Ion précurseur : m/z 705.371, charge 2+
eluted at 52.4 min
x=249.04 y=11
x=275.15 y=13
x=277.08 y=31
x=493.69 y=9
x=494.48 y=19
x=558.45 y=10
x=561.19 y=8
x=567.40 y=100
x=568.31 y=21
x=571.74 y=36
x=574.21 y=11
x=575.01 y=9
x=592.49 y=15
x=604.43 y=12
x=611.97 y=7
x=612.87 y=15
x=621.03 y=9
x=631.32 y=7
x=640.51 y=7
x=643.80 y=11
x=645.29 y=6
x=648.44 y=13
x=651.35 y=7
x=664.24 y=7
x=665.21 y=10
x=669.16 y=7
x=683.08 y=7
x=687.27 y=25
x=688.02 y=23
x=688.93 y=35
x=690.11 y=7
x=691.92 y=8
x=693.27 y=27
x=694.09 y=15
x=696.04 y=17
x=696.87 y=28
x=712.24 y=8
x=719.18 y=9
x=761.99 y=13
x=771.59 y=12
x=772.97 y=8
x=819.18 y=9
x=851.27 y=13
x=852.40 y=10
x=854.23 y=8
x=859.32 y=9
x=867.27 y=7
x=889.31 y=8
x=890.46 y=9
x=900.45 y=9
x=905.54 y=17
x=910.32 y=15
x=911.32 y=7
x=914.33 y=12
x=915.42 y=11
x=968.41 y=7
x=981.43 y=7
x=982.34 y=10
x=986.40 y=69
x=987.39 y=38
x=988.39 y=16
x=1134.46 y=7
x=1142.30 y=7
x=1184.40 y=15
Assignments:
mz,ion
275.15,y(2)
604.43,y(5)
719.18,y(6)
986.40,y(9)
493.69,y(9)++
567.40,y(10)++
277.08,b(2)
592.49,b(5)
968.41,y(9)-H2O
574.21,b(5)-H2O
249.04,a(2)
889.31,b(8)-H2O or y(8)
987.39,y(9) isotope
Ranking:
1. FEFPAVDTLDKK	confident
Calculated mass: 1408.7238 Da; Matched intensity: 34%; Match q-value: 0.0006; Neutral mass: 1408.727 Da

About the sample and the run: Digest: trypsin. The experiment used CID for fragmentation. Fragment tolerance: 0.5 m/z.